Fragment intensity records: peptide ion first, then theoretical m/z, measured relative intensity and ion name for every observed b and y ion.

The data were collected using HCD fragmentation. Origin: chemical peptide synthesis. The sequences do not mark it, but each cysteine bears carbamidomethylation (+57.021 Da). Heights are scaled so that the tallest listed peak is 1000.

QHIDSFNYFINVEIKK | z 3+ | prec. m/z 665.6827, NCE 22
147.113,179[y1] 266.125,225[b2] 379.209,68[b3] 388.292,63[y3] 421.693,43[b7^2]
422.269,82[y7^2] 495.803,224[y8^2] 503.225,82[b8^2] 517.334,83[y4] 576.759,69[b9^2]
577.334,147[y9^2] 616.403,144[y5] 690.323,57[b11^2] 730.446,422[y6] 751.406,77[y12^2]
808.920,488[y13^2] 842.379,223[b7] 843.530,578[y7] 865.462,1000[y14^2] 933.991,57[y15^2]
990.598,357[y8] 1005.442,166[b8] 1152.511,74[b9] 1153.662,60[y9]

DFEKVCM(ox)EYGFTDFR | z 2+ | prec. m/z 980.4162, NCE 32
175.119,114[y1] 263.103,290[b2] 322.187,1000[y2] 392.145,188[b3] 437.214,55[y3]
520.240,82[b4] 538.262,76[y4] 619.309,339[b5] 671.266,17[y10^2] 685.330,51[y5]
742.352,217[y6] 762.313,9[b12^2] 779.339,57[b6] 784.847,134[y12^2] 849.369,54[y13^2]
905.415,227[y7] 922.903,24[y14^2] 926.375,10[b7] 1034.458,155[y8] 1055.417,17[b8]
1181.493,58[y9] 1218.481,8[b9] 1275.502,10[b10] 1341.524,242[y10] 1422.570,10[b11]
1440.592,146[y11] 1568.687,20[y12] 1638.645,18[b13]

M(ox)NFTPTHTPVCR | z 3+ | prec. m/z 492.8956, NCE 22
175.119,32[y1] 262.086,200[b2] 385.192,55[y6^2] 409.154,140[b3] 423.184,32[b7^2]
473.708,180[b8^2] 484.243,1000[y8^2] 531.271,408[y4] 534.766,442[y9^2] 608.301,430[y10^2]
632.318,172[y5] 665.322,171[y11^2]

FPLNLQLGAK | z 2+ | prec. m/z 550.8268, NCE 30
147.113,116[y1] 245.128,176[b2] 275.171,55[y3] 358.213,39[b3] 388.255,54[y4]
428.766,30[y8^2] 472.255,41[b4] 477.293,1000[y9^2] 516.314,58[y5] 629.398,99[y6]
713.398,41[b6] 743.441,251[y7] 856.525,257[y8] 953.578,72[y9]